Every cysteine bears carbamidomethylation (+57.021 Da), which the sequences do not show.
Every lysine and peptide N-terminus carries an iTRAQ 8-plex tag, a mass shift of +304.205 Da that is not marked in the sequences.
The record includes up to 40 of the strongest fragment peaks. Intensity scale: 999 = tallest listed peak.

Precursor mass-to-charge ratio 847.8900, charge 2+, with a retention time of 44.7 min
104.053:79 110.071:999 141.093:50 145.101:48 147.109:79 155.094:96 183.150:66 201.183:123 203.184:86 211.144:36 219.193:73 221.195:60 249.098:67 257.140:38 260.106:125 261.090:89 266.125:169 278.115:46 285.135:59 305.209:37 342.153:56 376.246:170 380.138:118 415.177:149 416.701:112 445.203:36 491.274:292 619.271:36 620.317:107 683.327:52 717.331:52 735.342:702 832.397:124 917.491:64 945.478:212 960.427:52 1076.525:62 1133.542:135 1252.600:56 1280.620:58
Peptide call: ADEDPIMGFHQM, near certain, 99%
Modifications: only the fixed ones
Calculated monoisotopic mass: 1693.7747 Da
Error: -5.4 ppm
Bonds covered: 10 of 11
Protein match: Nuclear transport factor 2 (NUTF2, A0A452G0Y9)
Residues: 91-102
Protein's organism: Capra hircus
Neutral mass: 1693.765 Da
Stretches of unproven order: Q11-M12
Ions assigned: 104.053 imm M; 110.071 imm H; 183.150 internal-PI-CO; 211.144 internal-PI; 257.140 internal-FH-CO; 260.106 y2-H2O+; 261.090 y2-NH3+; 266.125 internal-HQ; 278.115 y2+; 285.135 internal-FH; 305.209 whole tag; 342.153 internal-GFH; 376.246 b1+; 415.177 y3+; 491.274 b2+; 619.271 y5+; 620.317 b3+; 683.327 internal-PIMGFH; 717.331 b4-H2O+; 735.342 b4+; 832.397 b5+; 945.478 b6+; 960.427 y8+; 1076.525 b7+; 1133.542 b8+; 1280.620 b9+

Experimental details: The sample was taken from Capra hircus. Sample details: strain: Anhui white goat; material: ovary; itraq mix: prepubertal and pubertal ovaries. The proteins underwent trypsin digestion. What were the spectra measured on? Q Exactive HF.